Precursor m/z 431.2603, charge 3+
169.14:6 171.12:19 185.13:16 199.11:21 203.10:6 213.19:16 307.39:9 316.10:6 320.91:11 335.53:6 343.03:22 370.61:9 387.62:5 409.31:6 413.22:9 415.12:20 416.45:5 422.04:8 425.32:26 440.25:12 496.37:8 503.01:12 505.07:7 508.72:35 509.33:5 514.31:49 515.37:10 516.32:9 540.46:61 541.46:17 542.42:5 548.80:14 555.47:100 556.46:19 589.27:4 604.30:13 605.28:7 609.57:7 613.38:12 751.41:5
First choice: LVVTFTDAGLKK
Certainty: fairly confident, 90%
Other possibilities: none
PTMs: none
Monoisotopic mass: 1290.7547 Da
Precursor mass error: +3.3 ppm
Intensity explained: 25%
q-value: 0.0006
Precursor neutral mass: 1290.759 Da
Order not shown by the fragments: L1-V2, V3-T4, F5-T6, D7-L10
Annotation:
ion	m/z
y10²⁺	540.46
precursor-H2O³⁺	425.32
a2	185.13
b2	213.19
y8²⁺	440.25
y6-H2O²⁺	307.39
b4	413.22
y6²⁺	316.10
b10²⁺	509.33

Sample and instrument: The sample was taken from Cutibacterium granulosum DSM 20700. Protease: trypsin. Note that the data were acquired on Orbitrap Fusion Lumos with CID fragmentation. Fragments were measured at unit resolution, so match them within 0.5 m/z.